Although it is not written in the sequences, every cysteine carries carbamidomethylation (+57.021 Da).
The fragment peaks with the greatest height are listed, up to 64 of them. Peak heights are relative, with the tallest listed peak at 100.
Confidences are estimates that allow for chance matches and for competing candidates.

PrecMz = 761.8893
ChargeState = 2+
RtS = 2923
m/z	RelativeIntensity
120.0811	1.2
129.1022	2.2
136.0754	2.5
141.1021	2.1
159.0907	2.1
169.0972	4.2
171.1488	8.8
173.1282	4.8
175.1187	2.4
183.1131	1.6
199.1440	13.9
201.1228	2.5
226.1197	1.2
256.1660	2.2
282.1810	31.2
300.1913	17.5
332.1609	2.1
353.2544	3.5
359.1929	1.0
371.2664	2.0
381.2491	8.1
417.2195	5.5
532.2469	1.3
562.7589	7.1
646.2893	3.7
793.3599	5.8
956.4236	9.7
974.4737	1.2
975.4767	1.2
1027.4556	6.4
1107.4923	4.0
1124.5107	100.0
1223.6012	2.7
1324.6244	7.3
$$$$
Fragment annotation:
- y1 +R, 175.1187
- y3 +NQ, 417.2195
- y4 +D, 532.2469
- y5 +N, 646.2893
- y6 +F, 793.3599
- y7 +Y, 956.4236
- y8 +A, 1027.4556
- y9 +P, 1124.5107
- y9(2+), 562.7589
- y11 +TV, 1324.6244
- b2 +VV, 199.1440
- b3 +T, 300.1913
- y9-17, 1107.4923
- b3-18, 282.1810
- b4-18, 381.2491
- a2, 171.1488
- internal-PA-28, 141.1021
- internal-PA, 169.0972
- internal-VT-28, 173.1282
- internal-VT-18, 183.1131
- internal-VT, 201.1228
- internal-PAY, 332.1609
- F immonium, 120.0811
- Y immonium, 136.0754
Peptide matches:
1) VVTVPAYFNDNQR, 0.99
Calculated mass: 1521.7576 Da
Error: +4.2 ppm
Share of listed intensity explained: 93%
Bond coverage: 10 of 12
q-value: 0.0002
Protein: Endoplasmic reticulum chaperone BiP (SMACR_06157, A0A8S8ZYZ2)
Location: 179-191
Taxon: Sordaria macrospora
Order not fixed by the main ion series: N11-Q12

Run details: The biological source of the sample is Sordaria macrospora. The sample: strain: R19027 (wild type); genotype: wild type; genome: PRJNA391581; material: mycelium; time: 7 days; medium: BMM liquid medium; method: trypsin digestion, pH 8. Digestion was done with trypsin.